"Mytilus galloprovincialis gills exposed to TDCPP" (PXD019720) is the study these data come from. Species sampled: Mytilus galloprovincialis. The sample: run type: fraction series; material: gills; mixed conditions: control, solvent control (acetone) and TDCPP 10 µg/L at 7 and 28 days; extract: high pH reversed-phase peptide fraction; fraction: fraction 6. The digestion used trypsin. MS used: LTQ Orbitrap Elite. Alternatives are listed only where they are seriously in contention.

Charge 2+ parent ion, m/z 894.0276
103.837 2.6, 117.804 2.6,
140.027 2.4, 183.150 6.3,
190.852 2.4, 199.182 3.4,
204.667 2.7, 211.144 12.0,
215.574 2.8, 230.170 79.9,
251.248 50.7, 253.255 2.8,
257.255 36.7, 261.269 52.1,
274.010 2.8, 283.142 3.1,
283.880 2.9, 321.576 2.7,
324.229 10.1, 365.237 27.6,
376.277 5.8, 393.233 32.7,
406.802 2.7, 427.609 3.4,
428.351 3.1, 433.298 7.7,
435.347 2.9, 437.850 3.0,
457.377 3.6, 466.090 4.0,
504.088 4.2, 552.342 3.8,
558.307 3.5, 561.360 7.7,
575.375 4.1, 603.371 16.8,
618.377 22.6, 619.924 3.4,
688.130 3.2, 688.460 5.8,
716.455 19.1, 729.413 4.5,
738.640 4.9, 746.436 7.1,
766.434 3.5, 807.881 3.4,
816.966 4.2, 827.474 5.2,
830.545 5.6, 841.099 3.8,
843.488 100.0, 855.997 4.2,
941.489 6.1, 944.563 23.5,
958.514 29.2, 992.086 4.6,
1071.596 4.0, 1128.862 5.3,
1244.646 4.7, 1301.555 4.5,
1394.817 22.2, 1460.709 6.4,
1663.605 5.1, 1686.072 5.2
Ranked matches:
  (tmt)-YPLLIDPQGQGK(tmt): 0.99
Formula: C77[13C]8H137N17[15N]2O22 | Intensity explained: 62% | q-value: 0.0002 | Order not shown by the fragments: P2-L3
Annotation: 843.488 -> y6 | 230.170 -> cleaved tag | 393.233 -> b1 | 958.514 -> y7 | 365.237 -> a1 | 944.563 -> b6 | 618.377 -> y4 | 1394.817 -> y11 | 716.455 -> b4 | 603.371 -> b3 | 211.144 -> internal PL | 324.229 -> internal PLL | 561.360 -> y3 | 433.298 -> y2 | 746.436 -> y5 | 183.150 -> internal PL-CO | 941.489 -> y7-NH3 | 688.460 -> a4 | 376.277 -> y1 | 729.413 -> y5-NH3 | 575.375 -> a3 | 1071.596 -> y8 | 552.342 -> internal PLLID | 283.142 -> internal PQG